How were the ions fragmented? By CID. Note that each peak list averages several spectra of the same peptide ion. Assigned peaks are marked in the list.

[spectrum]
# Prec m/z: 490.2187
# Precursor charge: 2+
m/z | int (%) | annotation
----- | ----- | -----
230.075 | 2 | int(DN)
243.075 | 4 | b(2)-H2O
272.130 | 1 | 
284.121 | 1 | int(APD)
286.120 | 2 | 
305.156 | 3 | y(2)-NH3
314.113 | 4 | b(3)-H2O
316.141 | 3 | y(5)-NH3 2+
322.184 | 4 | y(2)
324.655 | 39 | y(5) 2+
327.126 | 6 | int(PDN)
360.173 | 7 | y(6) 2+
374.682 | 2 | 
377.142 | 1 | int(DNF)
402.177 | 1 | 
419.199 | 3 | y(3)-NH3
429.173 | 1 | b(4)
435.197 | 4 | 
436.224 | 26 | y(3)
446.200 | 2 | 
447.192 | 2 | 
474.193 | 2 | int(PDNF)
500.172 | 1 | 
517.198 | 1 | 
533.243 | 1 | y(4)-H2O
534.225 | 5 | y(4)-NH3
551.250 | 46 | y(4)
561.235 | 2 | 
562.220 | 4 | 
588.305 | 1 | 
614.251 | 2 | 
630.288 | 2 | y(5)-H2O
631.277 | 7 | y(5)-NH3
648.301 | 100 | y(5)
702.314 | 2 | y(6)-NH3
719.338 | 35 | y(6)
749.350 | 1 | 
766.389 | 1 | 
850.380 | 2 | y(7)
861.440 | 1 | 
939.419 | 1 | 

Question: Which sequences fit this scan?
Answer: EMAPDNFR (0.99)